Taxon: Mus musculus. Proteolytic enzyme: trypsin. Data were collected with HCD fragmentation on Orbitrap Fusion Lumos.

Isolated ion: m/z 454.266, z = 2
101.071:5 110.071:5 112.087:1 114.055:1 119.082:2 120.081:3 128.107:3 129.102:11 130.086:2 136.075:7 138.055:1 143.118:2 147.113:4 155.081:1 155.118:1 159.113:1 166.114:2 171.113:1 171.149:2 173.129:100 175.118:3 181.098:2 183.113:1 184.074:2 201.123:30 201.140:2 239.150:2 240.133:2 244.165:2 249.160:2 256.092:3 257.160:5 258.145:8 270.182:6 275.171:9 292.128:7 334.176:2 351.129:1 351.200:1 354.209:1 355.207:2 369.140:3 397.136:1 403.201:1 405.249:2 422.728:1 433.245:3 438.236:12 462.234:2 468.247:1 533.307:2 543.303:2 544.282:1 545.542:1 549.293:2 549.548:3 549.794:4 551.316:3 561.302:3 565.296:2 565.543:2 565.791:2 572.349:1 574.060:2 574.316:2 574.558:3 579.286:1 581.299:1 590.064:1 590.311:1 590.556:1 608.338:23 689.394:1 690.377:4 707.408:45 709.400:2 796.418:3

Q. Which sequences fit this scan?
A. TVVGLYQK - 0.99

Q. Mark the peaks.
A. 173.13: a2 | 707.41: y6 | 201.12: b2 | 608.34: y5 | 438.24: y3 | 129.10: y1-H2O | 275.17: y2 | 258.15: y2-NH3 | 136.08: Y immonium | 292.13: int(YQ) | 270.18: int(VGL) | 101.07: Q immonium | 257.16: y2-H2O | 147.11: y1 | 690.38: y6-NH3 | 433.25: int(VGLY) | 551.32: y4 | 334.18: int(GLY) | 143.12: int(GL-CO) | 462.23: int(GLYQ) | 130.09: y1-NH3 | 533.31: y4-H2O | 354.21: y6 2+ | 171.11: int(GL) | 183.11: b2-H2O

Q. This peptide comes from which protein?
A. Myosin-2 (Myh2, G3UW82), residues 607 to 614; it is shared, with other genes numbering 7.